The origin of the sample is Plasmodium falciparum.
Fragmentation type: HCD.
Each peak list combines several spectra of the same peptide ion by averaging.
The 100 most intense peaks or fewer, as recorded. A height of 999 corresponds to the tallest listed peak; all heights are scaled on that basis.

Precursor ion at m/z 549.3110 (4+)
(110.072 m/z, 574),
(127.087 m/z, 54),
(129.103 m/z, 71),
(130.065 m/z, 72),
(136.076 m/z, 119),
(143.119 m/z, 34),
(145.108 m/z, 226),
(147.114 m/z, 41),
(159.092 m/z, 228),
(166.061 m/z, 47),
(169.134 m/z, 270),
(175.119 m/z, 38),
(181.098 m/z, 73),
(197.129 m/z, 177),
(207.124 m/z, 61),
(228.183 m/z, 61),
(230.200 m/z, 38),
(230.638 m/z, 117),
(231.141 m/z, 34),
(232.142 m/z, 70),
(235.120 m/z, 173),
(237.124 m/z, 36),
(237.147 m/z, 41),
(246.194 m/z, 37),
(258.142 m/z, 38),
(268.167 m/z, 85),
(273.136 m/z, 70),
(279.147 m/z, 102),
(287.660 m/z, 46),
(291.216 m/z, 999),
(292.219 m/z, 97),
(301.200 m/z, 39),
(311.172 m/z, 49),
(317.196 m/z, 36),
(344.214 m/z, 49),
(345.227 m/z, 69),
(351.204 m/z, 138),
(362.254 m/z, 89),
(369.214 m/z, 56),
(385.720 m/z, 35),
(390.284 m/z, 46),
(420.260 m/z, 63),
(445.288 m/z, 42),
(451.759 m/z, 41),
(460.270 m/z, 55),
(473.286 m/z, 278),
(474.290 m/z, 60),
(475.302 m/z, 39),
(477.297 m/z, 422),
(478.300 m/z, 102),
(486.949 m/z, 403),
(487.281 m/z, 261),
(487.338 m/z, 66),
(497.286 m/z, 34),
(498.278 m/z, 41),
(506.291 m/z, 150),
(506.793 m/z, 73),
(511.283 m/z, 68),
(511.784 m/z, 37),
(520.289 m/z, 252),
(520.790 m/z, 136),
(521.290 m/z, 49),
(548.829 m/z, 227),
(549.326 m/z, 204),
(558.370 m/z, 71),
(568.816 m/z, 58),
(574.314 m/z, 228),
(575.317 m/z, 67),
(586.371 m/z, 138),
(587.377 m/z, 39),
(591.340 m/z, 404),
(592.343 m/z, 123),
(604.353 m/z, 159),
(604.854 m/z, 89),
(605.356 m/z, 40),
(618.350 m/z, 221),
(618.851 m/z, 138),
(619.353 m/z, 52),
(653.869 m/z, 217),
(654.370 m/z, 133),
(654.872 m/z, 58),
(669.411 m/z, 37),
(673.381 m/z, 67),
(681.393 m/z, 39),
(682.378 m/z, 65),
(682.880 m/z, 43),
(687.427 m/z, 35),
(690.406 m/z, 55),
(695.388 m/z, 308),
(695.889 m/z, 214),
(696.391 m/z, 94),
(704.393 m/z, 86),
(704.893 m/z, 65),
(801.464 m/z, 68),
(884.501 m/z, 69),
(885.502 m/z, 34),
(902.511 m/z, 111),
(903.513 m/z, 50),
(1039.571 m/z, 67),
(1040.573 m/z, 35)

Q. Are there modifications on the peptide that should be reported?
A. Yep: an iTRAQ 4-plex tag on the N-terminus and an iTRAQ 4-plex tag on K17.

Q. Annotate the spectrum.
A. y1 +K(itraq4) at 291.216; y2 +W at 477.297; y3 +N at 591.340; y4 +V at 690.406; b1 +(itraq4)-S at 232.142; b2 +L at 345.227; b3 +Q at 473.286; b4 +L at 586.371; b6 +TN at 801.464; b7 +T at 902.511; b8 +H at 1039.571; b8(2+) at 520.289; b9(2+) +P at 568.816; b10(2+) +V at 618.350; b11(2+) +A at 653.869; b12(2+) +T at 704.393; y2-NH3 at 460.270; y2-NH3(2+) at 230.638; y3-NH3 at 574.314; y3-NH3(2+) at 287.660; y4-NH3 at 673.381; y5-NH3(2+) at 385.720; b5-H2O at 669.411; b7-H2O at 884.501; b8-H2O(2+) at 511.283; b12-H2O(2+) at 695.388; a3 at 445.288; a4 at 558.370; internal PV-CO at 169.134; internal PV at 197.129; internal HP-CO at 207.124; internal HP at 235.120; internal PVA at 268.167; internal PVN at 311.172; internal PVAT at 369.214; immonium H at 110.072; immonium W at 159.092; cleaved tag at 145.108; y2-NH3(2+) isotope at 231.141; y1 isotope at 292.219; b3 isotope at 474.290; b3 2nd isotope at 475.302; y2 isotope at 478.300; b8-H2O(2+) isotope at 511.784; b8(2+) isotope at 520.790; b8(2+) 2nd isotope at 521.290; y3-NH3 isotope at 575.317; b4 isotope at 587.377; y3 isotope at 592.343; b10(2+) isotope at 618.851; b10(2+) 2nd isotope at 619.353; b11(2+) isotope at 654.370; b11(2+) 2nd isotope at 654.872; b12-H2O(2+) isotope at 695.889; b12-H2O(2+) 2nd isotope at 696.391; b12(2+) isotope at 704.893; b7-H2O isotope at 885.502; b7 isotope at 903.513; b8 isotope at 1040.573

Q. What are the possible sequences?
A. (itraq4)-SLQLTNTHPVATPVNWK(itraq4)
Assignment confidence: very strong, 99%

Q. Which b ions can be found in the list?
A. b1, b2, b3, b4, b6, b7, b8, b9, b10, b11 and b12.

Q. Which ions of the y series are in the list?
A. y1, y2, y3 and y4.